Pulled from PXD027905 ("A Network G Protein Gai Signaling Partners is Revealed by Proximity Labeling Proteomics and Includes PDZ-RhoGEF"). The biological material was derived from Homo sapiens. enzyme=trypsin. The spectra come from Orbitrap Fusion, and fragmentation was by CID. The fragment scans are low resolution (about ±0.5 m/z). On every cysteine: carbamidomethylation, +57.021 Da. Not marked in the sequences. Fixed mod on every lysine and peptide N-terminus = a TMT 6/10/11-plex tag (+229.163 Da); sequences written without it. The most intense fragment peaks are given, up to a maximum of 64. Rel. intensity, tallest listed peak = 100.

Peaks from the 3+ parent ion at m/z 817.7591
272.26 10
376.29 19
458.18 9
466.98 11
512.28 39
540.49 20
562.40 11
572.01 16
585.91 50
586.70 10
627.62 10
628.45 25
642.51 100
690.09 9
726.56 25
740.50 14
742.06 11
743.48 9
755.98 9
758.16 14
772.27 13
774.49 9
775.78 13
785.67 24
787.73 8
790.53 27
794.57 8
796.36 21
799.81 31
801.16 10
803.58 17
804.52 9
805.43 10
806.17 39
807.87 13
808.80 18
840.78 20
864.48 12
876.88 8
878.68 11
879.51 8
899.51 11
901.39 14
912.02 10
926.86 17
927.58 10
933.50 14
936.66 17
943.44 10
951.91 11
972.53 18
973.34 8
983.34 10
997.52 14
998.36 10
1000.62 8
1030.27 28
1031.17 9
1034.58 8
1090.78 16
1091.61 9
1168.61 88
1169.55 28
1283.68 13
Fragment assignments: 272.26 y2 +PR | 458.18 y4 +GE | 772.27 y7 +GWA | 901.39 y8 +E | 972.53 y9 +A | 1168.61 y11 +PV | 627.62 b3 +LHF | 726.56 b4 +V | 585.91 b7^2 +HCF | 1283.68 b8 +L | 642.51 b8^2 | 740.50 b10^2 +PV | 840.78 b12^2 +AE | 997.52 b15^2 +GWA | 1090.78 b17^2 +GE | 512.28 b6^2 or y5-NH3 | 973.34 y9 iso1 | 1169.55 y11 iso1
Proposed peptide: LHFVHCFLPVAEGWAGEPR (99%)
Modifications: only the fixed ones | Calculated monoisotopic mass: 2450.2520 Da | Precursor mass error: +1.4 ppm | Residues whose order the peaks leave open: L1-F3, H5-F7, P9-V10, G13-A15, G16-E17, P18-R19